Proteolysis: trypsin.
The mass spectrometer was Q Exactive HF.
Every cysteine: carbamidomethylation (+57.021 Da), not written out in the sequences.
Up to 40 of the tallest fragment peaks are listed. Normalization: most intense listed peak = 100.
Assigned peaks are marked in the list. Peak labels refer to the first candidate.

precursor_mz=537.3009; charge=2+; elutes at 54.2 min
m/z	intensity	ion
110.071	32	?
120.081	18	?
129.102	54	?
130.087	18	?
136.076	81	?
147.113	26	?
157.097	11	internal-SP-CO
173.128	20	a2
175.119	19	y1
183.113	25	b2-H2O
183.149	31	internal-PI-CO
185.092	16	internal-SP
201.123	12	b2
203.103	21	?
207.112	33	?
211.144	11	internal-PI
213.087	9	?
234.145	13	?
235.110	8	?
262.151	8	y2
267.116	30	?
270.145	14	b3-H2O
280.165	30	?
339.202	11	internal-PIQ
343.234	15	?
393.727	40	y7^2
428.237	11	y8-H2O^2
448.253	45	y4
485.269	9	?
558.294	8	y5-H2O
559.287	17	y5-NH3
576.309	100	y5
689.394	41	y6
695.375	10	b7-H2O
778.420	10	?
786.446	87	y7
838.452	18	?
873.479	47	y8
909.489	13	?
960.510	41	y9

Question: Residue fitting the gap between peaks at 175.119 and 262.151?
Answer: The gap equals 87.032 and corresponds to serine (S), which has a residue mass of 87.032.

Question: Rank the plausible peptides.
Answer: LSSPIQSVSR
ID confidence: 99%

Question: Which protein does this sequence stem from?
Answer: Plasminogen-binding protein PgbB domain protein (HCCG_01591, A0ABN0BE26), residues 41 to 50 (not unique: other genes encoding it, 1).

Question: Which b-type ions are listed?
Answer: b2.